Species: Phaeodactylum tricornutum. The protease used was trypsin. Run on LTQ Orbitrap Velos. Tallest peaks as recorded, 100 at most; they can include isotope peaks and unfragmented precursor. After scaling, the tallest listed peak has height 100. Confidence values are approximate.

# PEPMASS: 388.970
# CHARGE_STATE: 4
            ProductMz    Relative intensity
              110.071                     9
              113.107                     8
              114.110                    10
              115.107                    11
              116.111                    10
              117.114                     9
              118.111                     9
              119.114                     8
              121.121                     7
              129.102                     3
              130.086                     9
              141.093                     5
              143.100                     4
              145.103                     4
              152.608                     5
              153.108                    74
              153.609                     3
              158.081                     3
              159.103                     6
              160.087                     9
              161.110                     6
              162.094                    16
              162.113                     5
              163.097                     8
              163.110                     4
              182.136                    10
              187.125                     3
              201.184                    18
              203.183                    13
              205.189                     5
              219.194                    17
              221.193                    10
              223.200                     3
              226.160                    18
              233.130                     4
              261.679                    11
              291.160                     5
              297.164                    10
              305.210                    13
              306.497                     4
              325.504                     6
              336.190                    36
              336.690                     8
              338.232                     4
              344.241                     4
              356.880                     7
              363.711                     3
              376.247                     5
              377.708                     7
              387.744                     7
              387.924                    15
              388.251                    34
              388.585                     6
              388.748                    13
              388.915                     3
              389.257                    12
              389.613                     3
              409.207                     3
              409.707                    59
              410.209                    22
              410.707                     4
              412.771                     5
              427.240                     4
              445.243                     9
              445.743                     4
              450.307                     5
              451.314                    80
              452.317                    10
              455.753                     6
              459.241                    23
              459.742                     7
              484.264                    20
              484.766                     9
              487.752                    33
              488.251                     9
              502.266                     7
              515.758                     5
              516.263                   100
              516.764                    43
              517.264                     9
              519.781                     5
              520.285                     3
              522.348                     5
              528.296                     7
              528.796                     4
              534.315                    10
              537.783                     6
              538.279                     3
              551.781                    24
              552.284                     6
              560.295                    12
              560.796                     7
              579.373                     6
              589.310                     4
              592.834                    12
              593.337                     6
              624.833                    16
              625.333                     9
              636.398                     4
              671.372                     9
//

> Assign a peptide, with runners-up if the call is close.
(itraq8)-ASAHM(ox)VGGAK(itraq8), secure

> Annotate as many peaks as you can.
110.071 is immonium H, 113.107 is reporter, 114.110 is reporter, 115.107 is reporter, 116.111 is reporter, 117.114 is reporter, 118.111 is reporter, 119.114 is reporter, 121.121 is reporter, 226.160 is y1^2, 261.679 is y2^2, 305.210 is cleaved tag, 336.190 is b4^2, 336.690 is b4^2 M+1, 376.247 is b1, 409.707 is b5^2, 410.209 is b5^2 M+1, 410.707 is b5^2 M+2, 451.314 is y1, 452.317 is y1 M+1, 459.241 is b6^2, 459.742 is b6^2 M+1, 487.752 is b7^2, 488.251 is b7^2 M+1, 516.263 is b8^2, 516.764 is b8^2 M+1, 517.264 is b8^2 M+2, 522.348 is y2, 534.315 is b3, 551.781 is b9^2, 552.284 is b9^2 M+1, 579.373 is y3, 589.310 is y9^2, 636.398 is y4, 671.372 is b4

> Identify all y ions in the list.
y1, y2, y3, y4 and y9.

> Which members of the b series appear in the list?
b1, b3, b4, b5, b6, b7, b8 and b9.

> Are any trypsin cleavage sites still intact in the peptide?
None present.

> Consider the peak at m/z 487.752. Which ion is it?
The ion b7^2 accounts for m/z 487.752: the first 7 residues (ASAHMVG), charge 2+.